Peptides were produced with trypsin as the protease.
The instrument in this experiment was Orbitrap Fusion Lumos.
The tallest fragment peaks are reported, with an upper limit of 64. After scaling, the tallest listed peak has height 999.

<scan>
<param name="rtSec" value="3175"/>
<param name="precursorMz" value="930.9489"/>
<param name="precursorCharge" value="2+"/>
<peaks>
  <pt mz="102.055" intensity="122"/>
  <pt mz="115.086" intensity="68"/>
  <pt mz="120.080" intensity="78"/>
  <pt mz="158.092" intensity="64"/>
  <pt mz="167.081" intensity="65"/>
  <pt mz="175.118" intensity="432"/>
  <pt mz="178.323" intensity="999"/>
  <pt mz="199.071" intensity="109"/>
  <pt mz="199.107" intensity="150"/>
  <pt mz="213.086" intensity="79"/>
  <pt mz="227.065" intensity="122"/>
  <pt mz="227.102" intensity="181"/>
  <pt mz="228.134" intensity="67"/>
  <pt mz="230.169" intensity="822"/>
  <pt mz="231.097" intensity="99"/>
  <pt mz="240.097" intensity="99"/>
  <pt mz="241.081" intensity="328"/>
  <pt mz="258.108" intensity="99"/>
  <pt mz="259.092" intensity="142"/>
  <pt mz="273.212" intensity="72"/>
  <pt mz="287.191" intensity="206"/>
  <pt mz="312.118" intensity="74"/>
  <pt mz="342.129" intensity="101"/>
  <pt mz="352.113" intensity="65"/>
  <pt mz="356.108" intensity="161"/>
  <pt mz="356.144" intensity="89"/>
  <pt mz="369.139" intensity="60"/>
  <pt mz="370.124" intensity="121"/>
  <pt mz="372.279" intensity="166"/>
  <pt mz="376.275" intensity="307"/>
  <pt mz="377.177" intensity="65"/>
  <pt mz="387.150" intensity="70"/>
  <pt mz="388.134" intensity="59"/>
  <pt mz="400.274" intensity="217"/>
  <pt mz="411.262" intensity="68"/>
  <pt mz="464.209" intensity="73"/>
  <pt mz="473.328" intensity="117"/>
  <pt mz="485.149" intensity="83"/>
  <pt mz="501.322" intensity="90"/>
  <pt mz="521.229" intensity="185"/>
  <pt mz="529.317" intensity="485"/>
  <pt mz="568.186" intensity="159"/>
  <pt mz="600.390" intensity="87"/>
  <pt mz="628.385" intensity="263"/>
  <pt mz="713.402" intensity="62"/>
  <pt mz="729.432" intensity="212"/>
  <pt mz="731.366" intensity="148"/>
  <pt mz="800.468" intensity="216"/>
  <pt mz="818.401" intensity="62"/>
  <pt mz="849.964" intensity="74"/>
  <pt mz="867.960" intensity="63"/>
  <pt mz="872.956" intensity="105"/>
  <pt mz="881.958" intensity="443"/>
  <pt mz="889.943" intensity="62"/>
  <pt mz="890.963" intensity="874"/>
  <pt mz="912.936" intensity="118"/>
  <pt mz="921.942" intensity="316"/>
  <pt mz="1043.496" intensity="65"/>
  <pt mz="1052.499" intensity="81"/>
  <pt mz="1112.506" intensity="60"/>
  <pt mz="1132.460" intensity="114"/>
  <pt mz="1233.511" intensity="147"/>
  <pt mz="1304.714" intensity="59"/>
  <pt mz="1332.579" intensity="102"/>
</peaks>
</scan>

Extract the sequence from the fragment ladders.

The neutral mass of the precursor (m/z 930.9489, 2+) is 1859.883 Da.

y series, C-terminal residue first, counted from water plus a proton (19.018):
y1 175.118: +156.100 = R
y3 377.177: +202.059 = perhaps A + M, or D + S (order unknown)
y4 464.209: +87.032 = S
y5 521.229: +57.020 = G
y7 731.366: +210.137 = perhaps L/I + P (order unknown)
y8 818.401: +87.035 = S
y(n) 1132.460: +314.059 = an open gap
y(n) 1233.511: +101.051 = T
y(n) 1332.579: +99.068 = V
Mass difference, last y ion to MH+: 528.31 = perhaps L/I + W, after taking off the terminal +229.16 (order unknown)

The b series is read from the N-terminus and starts from a proton (1.007):
b1 287.191: +286.184 = G with the terminal +229.16
b2 400.274: +113.083 = L/I
b3 529.317: +129.043 = E
b4 628.385: +99.068 = V
b5 729.432: +101.047 = T
b6 800.468: +71.036 = A
b7 1043.496: +243.028 = Y(+79.97)

Partial sequence: [TMT6plex]-GLEVTAY[Phospho]S(210.137 Da)GS(202.059 Da)R. Mass does not tell L from I, so L stands for either.

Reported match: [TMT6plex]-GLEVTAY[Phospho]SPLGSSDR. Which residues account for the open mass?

PL weighs 210.137, for the gap of 210.137.
SD weighs 202.059, for the gap of 202.059.
Peptide mass: 1859.887 Da (calculated).

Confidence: near certain, 99%
Annotation: 175.118 y1, 377.177 y3, 464.209 y4, 521.229 y5, 731.366 y7, 818.401 y8, 1132.460 y10, 1233.511 y11, 1332.579 y12, 287.191 b1, 400.274 b2, 529.317 b3, 628.385 b4, 729.432 b5, 800.468 b6, 1043.496 b7, 158.092 y1-NH3, 372.279 a2, 501.322 a3, 600.390 a4, 881.958 p-H3PO4++, 921.942 p-H2O++, 102.055 Imm-E, 230.169 tag ion